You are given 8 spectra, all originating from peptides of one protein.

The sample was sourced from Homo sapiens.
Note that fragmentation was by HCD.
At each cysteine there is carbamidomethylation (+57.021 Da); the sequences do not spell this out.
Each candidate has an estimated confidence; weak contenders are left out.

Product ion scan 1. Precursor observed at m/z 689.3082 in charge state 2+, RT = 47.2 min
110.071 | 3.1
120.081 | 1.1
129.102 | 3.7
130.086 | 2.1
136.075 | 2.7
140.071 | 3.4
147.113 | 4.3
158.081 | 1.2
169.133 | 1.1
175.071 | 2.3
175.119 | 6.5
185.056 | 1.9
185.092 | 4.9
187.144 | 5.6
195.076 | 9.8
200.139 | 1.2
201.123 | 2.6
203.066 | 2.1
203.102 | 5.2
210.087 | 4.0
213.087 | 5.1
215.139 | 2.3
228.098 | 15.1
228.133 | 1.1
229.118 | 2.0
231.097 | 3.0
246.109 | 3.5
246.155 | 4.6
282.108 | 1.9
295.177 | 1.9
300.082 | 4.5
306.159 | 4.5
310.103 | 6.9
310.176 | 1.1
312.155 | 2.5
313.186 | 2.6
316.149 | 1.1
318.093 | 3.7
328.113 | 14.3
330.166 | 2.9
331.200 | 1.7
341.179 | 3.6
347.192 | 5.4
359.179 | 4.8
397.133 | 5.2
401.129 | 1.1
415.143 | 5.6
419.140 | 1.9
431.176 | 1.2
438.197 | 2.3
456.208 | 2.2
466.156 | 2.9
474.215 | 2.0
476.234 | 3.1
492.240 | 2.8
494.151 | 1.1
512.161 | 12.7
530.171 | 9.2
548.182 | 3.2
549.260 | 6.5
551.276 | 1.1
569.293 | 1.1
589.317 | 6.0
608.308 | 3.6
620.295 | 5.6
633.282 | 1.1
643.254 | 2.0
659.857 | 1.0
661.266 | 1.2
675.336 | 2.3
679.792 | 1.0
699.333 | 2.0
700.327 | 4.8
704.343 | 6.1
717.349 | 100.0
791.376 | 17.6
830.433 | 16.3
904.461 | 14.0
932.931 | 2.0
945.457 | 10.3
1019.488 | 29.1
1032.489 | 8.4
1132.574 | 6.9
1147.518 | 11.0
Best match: ETDSDLPAGWMR 99%
Fragment assignments:
m/z 717.349: y6
m/z 830.433: y7
m/z 328.113: b3-H2O
m/z 1147.518: y10
m/z 945.457: y8
m/z 530.171: b5-H2O
m/z 1032.489: y9
m/z 175.119: y1
m/z 549.260: y4
m/z 415.143: b4-H2O
m/z 620.295: y5
m/z 203.102: a2
m/z 213.087: b2-H2O
m/z 700.327: y6-NH3
m/z 359.179: y6^2
m/z 300.082: internal DSD-H2O
m/z 306.159: y2
m/z 318.093: internal DSD
m/z 548.182: b5
m/z 231.097: b2
m/z 492.240: y3
m/z 201.123: internal DL-CO
m/z 175.071: internal DS-CO
m/z 203.066: internal DS
m/z 229.118: internal DL
m/z 643.254: b6-H2O
m/z 419.140: internal TDSD
m/z 185.056: internal DS-H2O
m/z 431.176: internal DSDL
m/z 661.266: b6
m/z 316.149: internal SDL

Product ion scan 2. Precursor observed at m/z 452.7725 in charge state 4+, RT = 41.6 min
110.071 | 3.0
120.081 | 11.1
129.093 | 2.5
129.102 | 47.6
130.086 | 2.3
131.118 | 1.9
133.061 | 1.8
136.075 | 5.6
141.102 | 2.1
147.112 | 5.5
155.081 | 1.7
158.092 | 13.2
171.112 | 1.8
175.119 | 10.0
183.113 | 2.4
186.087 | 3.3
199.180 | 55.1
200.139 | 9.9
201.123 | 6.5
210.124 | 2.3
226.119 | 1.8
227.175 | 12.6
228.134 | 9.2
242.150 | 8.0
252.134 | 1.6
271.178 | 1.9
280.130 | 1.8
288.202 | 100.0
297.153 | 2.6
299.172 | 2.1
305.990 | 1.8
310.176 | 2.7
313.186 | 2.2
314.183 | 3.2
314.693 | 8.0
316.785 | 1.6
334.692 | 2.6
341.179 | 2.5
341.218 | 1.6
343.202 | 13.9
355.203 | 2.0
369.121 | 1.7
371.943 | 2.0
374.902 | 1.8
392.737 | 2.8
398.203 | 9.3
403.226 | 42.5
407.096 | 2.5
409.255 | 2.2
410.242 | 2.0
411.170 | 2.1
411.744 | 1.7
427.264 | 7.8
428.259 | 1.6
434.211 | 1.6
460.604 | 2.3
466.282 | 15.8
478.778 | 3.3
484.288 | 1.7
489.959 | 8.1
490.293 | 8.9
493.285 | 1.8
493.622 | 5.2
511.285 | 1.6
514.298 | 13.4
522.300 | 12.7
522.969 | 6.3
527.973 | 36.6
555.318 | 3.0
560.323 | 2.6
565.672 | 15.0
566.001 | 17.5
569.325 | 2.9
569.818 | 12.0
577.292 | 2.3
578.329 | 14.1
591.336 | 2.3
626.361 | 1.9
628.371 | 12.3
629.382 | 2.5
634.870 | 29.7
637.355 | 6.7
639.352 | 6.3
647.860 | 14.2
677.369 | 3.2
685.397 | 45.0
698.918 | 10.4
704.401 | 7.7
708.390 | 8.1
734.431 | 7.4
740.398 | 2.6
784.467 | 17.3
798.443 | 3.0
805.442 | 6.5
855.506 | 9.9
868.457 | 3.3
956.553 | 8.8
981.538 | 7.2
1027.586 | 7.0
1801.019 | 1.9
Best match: LLNAKLQATAVGPKDLR 99%
Fragment assignments:
m/z 288.202: y2
m/z 199.180: a2
m/z 685.397: y6
m/z 403.226: y3
m/z 527.973: y15^3
m/z 634.870: y12^2
m/z 566.001: y16^3+i
m/z 784.467: y7
m/z 466.282: y13^3
m/z 565.672: y16^3
m/z 578.329: y11^2
m/z 343.202: y6^2
m/z 514.298: y10^2
m/z 158.092: y1-NH3
m/z 227.175: b2
m/z 628.371: y5
m/z 569.818: y11-NH3^2
m/z 698.918: y13^2
m/z 175.119: y1
m/z 200.139: internal AK
m/z 855.506: y8
m/z 398.203: internal GPKD
m/z 228.134: internal LN
m/z 490.293: y14^3+i
m/z 956.553: y9
m/z 489.959: y14^3
m/z 242.150: internal LQ
m/z 314.693: y5^2
m/z 427.264: internal LNAK
m/z 734.431: y14^2
m/z 1027.586: y10
m/z 478.778: y9^2
m/z 186.087: internal NA
m/z 314.183: internal NAK
m/z 569.325: y11-H2O^2
m/z 392.737: y7^2
m/z 334.692: y6-NH3^2
m/z 341.179: internal PKD
m/z 313.186: internal LQA
m/z 299.172: internal LNA
m/z 626.361: y12-NH3^2
m/z 271.178: y2-NH3
m/z 171.112: internal AV
m/z 155.081: internal GP
m/z 341.218: b3
m/z 428.259: y8^2

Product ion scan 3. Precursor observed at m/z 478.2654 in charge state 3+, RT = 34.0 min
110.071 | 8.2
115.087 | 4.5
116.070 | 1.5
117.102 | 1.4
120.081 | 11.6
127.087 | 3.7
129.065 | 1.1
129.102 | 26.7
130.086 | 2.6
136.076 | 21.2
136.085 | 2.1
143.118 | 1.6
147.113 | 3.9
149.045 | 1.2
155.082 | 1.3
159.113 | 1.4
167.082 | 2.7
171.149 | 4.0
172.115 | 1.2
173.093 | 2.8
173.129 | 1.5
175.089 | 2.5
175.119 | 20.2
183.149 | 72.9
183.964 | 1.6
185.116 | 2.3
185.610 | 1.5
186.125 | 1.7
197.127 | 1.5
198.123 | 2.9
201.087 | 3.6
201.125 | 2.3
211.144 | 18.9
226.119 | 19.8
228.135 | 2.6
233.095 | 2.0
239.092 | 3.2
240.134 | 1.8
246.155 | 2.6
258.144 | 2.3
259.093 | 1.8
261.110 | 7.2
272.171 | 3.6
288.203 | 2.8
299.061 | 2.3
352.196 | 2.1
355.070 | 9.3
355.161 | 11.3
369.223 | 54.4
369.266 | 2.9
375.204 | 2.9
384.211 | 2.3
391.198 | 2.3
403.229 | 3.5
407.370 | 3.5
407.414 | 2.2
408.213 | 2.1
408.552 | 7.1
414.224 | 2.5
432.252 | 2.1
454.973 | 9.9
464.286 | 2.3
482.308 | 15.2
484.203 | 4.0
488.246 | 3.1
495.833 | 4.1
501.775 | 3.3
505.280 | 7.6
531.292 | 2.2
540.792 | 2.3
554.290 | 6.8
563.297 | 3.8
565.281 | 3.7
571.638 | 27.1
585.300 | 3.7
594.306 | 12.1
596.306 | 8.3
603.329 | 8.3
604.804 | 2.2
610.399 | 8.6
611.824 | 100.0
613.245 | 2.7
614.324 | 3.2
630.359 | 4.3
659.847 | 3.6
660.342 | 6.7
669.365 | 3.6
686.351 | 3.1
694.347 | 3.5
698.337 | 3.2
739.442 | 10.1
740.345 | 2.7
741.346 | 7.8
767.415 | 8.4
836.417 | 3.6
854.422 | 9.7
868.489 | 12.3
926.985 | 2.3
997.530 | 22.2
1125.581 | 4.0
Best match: PLPQEEEKLPPR 99%
Fragment assignments:
m/z 611.824: y10^2
m/z 183.149: a2
m/z 369.223: y3
m/z 997.530: y8
m/z 175.119: y1
m/z 226.119: internal PQ
m/z 211.144: b2
m/z 482.308: y4
m/z 868.489: y7
m/z 355.161: internal PQE
m/z 739.442: y6
m/z 610.399: y5
m/z 554.290: y9-H2O^2
m/z 484.203: internal PQEE
m/z 1125.581: y9
m/z 563.297: y9^2
m/z 272.171: y2
m/z 659.847: y11-NH3^2
m/z 198.123: internal PQ-CO
m/z 613.245: internal PQEEE
m/z 258.144: internal EK
m/z 185.116: y3^2
m/z 352.196: y3-NH3
m/z 240.134: internal EK-H2O
m/z 259.093: internal EE

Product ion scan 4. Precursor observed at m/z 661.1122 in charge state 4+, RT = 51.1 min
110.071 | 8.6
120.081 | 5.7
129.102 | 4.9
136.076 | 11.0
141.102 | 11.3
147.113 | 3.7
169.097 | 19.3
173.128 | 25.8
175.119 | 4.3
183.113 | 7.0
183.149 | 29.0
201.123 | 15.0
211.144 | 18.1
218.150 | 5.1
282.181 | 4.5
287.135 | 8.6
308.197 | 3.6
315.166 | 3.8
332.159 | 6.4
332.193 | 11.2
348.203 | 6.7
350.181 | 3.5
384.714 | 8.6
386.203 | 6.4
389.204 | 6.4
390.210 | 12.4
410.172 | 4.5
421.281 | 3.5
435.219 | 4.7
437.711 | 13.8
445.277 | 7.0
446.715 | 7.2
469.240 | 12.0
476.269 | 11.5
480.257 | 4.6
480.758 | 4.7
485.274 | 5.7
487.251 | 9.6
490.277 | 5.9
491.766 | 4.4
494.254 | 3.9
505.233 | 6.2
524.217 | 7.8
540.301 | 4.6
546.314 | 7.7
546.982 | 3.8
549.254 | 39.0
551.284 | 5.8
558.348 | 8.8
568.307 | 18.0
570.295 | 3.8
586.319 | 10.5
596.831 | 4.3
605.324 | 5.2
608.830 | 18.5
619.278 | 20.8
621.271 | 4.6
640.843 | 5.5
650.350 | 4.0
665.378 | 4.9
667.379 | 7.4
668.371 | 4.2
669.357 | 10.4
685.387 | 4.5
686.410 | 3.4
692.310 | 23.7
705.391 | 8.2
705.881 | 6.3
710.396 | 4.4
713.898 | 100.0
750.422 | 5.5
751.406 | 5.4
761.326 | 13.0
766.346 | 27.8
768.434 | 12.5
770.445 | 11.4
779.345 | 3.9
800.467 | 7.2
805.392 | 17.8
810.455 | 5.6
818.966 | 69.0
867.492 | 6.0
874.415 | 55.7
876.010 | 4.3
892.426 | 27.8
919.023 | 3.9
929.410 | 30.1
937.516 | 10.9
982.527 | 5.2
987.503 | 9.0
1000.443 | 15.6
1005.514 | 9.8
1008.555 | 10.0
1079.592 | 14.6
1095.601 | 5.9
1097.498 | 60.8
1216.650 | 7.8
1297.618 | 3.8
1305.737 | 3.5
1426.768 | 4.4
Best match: ANSHGGPALSLPLPLHAAHNQLLNAK 99%
Fragment assignments:
m/z 713.898: y13^2
m/z 818.966: y15^2
m/z 874.415: b10-H2O
m/z 183.149: internal LP-CO
m/z 892.426: b10
m/z 692.310: b8
m/z 169.097: internal PA
m/z 608.830: y11^2
m/z 211.144: internal LP
m/z 805.392: b9
m/z 201.123: y2-NH3
m/z 1079.592: y10
m/z 437.711: b10-H2O^2
m/z 476.269: y13^3
m/z 770.445: y14^2
m/z 141.102: internal PA-CO
m/z 332.193: y3
m/z 937.516: y8
m/z 1008.555: y9
m/z 1005.514: b11
m/z 987.503: b11-H2O
m/z 110.071: imm(H)
m/z 705.391: y13-NH3^2
m/z 1216.650: y11
m/z 524.217: b6
m/z 546.314: y15^3
m/z 446.715: b10^2
m/z 800.467: y7
m/z 445.277: y4
m/z 348.203: internal PLH
m/z 490.277: internal PLHAA
m/z 810.455: y15-NH3^2
m/z 218.150: y2
m/z 665.378: y12^2
m/z 129.102: y1-H2O
m/z 540.301: y10^2
m/z 621.271: b7
m/z 282.181: internal PAL
m/z 410.172: b4
m/z 494.254: b11-H2O^2
m/z 919.023: y17^2
m/z 315.166: y3-NH3
m/z 147.113: y1
m/z 308.197: internal PLP
m/z 421.281: internal LPLP
m/z 686.410: y6
Likely also present: TVTNAVVTVPAYFNDSQR [z=3] - y1 175.119, y3 390.210, b5 487.251, y4 505.233, b6 586.319, y5 619.278, b7 685.387, y6 766.346, y7 929.410, y8 1000.443, y9 1097.498, y11 1297.618

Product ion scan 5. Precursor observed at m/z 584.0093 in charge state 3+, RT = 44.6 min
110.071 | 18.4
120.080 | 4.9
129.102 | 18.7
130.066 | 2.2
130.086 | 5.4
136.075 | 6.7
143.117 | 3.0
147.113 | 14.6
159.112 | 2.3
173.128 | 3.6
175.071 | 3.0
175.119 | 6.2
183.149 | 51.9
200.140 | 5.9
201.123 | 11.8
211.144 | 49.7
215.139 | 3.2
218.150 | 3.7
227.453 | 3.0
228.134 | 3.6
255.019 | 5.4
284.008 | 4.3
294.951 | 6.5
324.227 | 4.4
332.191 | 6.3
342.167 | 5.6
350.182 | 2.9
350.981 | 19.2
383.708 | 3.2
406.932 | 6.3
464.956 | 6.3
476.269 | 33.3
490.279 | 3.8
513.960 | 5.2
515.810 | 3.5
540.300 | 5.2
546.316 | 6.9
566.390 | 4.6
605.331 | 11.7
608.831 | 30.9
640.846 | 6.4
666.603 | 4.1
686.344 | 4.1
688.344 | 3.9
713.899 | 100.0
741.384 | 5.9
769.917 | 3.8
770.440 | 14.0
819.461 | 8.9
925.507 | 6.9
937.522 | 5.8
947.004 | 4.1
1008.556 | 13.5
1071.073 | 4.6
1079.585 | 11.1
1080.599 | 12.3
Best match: LPLPLHAAHNQLLNAK 99%
Fragment assignments:
m/z 713.899: y13^2
m/z 183.149: a2
m/z 211.144: b2
m/z 476.269: y13^3
m/z 608.831: y11^2
m/z 129.102: y1-H2O
m/z 110.071: imm(H)
m/z 147.113: y1
m/z 770.440: y14^2
m/z 1008.556: y9
m/z 201.123: y2-NH3
m/z 1079.585: y10
m/z 546.316: y15^3
m/z 332.191: y3
m/z 200.140: y2-H2O
m/z 937.522: y8
m/z 130.086: y1-NH3
m/z 540.300: y10^2
m/z 513.960: y14^3
m/z 324.227: b3
m/z 490.279: internal PLHAA
m/z 218.150: y2
m/z 228.134: internal LN

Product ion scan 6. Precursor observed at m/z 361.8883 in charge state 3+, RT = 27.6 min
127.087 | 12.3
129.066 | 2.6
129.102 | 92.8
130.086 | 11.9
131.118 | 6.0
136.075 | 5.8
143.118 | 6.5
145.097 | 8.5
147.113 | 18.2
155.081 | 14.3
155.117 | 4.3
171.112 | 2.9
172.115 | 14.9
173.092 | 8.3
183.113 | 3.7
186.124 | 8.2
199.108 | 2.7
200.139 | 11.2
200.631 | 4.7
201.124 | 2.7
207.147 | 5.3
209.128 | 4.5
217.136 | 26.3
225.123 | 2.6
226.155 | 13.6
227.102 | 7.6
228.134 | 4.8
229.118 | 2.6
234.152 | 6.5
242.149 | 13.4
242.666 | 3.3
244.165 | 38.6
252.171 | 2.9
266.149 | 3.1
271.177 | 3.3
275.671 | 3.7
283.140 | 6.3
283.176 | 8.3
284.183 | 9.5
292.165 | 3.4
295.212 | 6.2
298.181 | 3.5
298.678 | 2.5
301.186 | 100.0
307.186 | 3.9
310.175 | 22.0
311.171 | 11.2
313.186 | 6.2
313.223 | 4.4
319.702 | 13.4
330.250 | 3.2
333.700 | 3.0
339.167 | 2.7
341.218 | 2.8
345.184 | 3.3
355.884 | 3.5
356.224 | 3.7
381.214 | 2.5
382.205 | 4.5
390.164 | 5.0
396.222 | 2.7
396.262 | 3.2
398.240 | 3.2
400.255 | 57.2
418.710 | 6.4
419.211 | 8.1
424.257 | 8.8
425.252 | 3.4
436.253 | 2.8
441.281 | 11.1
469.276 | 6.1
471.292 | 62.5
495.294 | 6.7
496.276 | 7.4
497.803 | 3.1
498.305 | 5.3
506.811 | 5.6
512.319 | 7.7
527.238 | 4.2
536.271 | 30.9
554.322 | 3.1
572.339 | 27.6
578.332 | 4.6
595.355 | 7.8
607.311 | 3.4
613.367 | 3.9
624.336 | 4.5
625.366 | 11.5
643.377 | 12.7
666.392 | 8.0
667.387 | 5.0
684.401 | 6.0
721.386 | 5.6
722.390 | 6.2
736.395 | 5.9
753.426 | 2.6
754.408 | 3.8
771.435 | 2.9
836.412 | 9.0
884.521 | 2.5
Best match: AKLQATAVGPK 99%
Fragment assignments:
m/z 301.186: y3
m/z 129.102: y1-H2O
m/z 471.292: y5
m/z 400.255: y4
m/z 244.165: y2
m/z 572.339: y6
m/z 147.113: y1
m/z 155.081: internal GP
m/z 226.155: y2-H2O
m/z 242.149: internal LQ
m/z 643.377: y7
m/z 127.087: internal GP-CO
m/z 130.086: y1-NH3
m/z 625.366: y7-H2O
m/z 200.139: b2
m/z 441.281: b4
m/z 424.257: b4-NH3
m/z 145.097: internal AT-CO
m/z 173.092: internal AT
m/z 283.176: y3-H2O
m/z 666.392: b7-H2O
m/z 595.355: b6-H2O
m/z 512.319: b5
m/z 495.294: b5-NH3
m/z 143.118: internal AV-CO
m/z 313.186: y7-H2O^2
m/z 295.212: b3-H2O
m/z 469.276: b10^2
m/z 684.401: b7
m/z 506.811: y10^2
m/z 228.134: internal AVG
m/z 200.631: y4^2
m/z 313.223: b3
m/z 613.367: b6
m/z 307.186: b6^2
m/z 754.408: y8-NH3
m/z 183.113: b2-NH3
m/z 355.884: precursor-H2O^3
m/z 298.181: b6-H2O^2
m/z 497.803: y10-H2O^2
m/z 333.700: b7-H2O^2
m/z 771.435: y8
m/z 171.112: internal AV
m/z 753.426: y8-H2O
m/z 884.521: y9

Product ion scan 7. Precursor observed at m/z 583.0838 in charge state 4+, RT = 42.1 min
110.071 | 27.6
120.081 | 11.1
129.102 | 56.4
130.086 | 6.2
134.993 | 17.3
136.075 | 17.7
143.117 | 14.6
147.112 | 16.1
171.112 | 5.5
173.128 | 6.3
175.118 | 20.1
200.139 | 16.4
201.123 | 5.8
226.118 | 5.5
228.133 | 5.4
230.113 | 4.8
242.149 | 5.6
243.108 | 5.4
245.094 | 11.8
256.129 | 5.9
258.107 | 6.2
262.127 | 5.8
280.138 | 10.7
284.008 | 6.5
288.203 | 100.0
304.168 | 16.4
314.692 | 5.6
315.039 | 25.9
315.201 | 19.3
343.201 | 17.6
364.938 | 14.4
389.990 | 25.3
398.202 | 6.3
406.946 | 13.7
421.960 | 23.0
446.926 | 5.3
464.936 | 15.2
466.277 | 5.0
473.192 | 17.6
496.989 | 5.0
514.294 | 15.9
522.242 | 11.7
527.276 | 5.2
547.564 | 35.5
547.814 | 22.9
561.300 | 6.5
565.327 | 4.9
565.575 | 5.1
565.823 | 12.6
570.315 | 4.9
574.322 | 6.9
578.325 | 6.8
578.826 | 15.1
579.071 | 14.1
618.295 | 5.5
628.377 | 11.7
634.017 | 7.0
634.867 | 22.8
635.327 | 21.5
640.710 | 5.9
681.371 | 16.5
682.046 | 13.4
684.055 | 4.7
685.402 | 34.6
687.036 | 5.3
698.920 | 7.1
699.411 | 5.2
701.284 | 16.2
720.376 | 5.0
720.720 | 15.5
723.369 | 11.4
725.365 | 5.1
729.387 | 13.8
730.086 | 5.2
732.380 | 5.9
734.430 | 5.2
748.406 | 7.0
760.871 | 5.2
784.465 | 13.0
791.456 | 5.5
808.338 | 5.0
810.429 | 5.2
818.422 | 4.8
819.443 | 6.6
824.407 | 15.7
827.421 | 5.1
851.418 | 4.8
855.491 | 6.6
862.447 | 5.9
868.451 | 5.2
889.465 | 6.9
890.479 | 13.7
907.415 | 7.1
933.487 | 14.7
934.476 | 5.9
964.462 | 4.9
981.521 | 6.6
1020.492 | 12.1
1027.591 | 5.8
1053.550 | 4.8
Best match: AAHNQLLNAKLQATAVGPKDLR 99%
Fragment assignments:
m/z 288.203: y2
m/z 547.564: y20^4
m/z 685.402: y6
m/z 110.071: imm(H)
m/z 547.814: y20^4+i
m/z 634.867: y12^2
m/z 635.327: b6
m/z 175.118: y1
m/z 343.201: y6^2
m/z 681.371: b20^3
m/z 514.294: y10^2
m/z 578.826: precursor-NH3^4
m/z 933.487: b9
m/z 729.387: b14-NH3^2
m/z 784.465: y7
m/z 522.242: b5
m/z 628.377: y5
m/z 280.138: b3
m/z 698.920: y13^2
m/z 748.406: b7
m/z 578.325: y11^2
m/z 855.491: y8
m/z 398.202: internal GPKD
m/z 862.447: b8
m/z 1027.591: y10
m/z 262.127: b3-H2O
m/z 314.692: y5^2
m/z 791.456: y15^2
m/z 618.295: b6-NH3
m/z 228.133: internal AVG
m/z 734.430: y14^2
m/z 466.277: y13^3
m/z 684.055: y19^3

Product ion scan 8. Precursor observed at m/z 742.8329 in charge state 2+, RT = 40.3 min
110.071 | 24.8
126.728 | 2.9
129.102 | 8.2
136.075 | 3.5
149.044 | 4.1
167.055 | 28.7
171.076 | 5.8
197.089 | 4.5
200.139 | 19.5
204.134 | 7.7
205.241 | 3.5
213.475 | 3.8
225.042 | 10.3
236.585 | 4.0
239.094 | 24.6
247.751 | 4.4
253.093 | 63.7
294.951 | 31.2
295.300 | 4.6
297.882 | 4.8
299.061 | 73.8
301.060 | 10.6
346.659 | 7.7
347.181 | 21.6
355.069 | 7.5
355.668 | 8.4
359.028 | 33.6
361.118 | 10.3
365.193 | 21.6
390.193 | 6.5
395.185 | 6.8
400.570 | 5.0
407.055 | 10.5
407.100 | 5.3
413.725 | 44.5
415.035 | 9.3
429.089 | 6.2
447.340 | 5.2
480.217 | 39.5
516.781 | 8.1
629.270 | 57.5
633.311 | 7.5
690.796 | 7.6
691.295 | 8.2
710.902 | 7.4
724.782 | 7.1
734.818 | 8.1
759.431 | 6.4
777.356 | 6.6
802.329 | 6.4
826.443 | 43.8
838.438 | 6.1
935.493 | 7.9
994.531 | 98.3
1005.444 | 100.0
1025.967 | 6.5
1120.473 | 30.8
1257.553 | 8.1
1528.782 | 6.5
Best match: NLHDPMSGGWGEGK 99%
Fragment assignments:
m/z 1005.444: y10
m/z 629.270: y12^2
m/z 480.217: b4
m/z 1120.473: y11
m/z 110.071: imm(H)
m/z 347.181: b3-H2O
m/z 365.193: b3
m/z 200.139: a2
m/z 129.102: y1-H2O
m/z 691.295: b6-NH3
m/z 1257.553: y12
m/z 204.134: y2
m/z 633.311: y6
m/z 777.356: y8
m/z 390.193: y4

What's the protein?
Amyloid beta precursor protein binding family B member 1 (APBB1, O00213).

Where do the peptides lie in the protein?
ANSHGGPALSLPLPLHAAHNQLLNAK (14-39), LPLPLHAAHNQLLNAK (24-39), AAHNQLLNAKLQATAVGPKDLR (30-51), LLNAKLQATAVGPKDLR (35-51), AKLQATAVGPK (38-48), ETDSDLPAGWMR (250-261), PLPQEEEKLPPR (350-361), NLHDPMSGGWGEGK (407-420).

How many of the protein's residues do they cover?
They cover 76 of 710 residues (11%).